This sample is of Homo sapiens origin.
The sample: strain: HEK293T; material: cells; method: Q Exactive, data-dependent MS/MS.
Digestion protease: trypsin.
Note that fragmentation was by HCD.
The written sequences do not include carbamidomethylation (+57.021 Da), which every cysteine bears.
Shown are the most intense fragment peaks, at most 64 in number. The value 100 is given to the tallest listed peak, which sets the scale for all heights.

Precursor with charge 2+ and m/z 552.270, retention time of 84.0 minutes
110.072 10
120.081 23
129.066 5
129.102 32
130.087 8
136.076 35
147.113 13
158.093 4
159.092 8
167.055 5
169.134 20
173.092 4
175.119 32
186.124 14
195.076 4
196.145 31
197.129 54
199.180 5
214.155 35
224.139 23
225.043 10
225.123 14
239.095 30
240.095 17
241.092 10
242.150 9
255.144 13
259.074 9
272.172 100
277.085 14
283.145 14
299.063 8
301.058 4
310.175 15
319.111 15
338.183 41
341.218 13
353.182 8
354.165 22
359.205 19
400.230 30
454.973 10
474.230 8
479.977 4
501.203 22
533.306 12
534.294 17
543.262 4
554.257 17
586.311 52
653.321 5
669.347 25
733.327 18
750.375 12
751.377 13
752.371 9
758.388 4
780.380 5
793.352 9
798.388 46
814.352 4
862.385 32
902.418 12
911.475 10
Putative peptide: QLEM(ox)WQPR
ID confidence: 99%
Calculated mass: 1102.5230 Da
Species: Homo sapiens
Stretches of unproven order: Q1-L2, E3-M4
Annotated peaks: 272.172 y2, 586.311 y4, 798.388 y6-CH4SO, 214.155 a2, 862.385 y6, 175.119 y1, 400.230 y3, 669.347 y5-CH4SO, 224.139 b2-H2O, 501.203 b4-NH3, 354.165 b3-NH3, 225.123 b2-NH3, 255.144 y2-NH3, 911.475 y7-CH4SO, 242.150 b2, 159.092 Imm-W, 353.182 b3-H2O, 814.352 b6-H2O, 543.262 prec-H2O(2+), 158.093 y1-NH3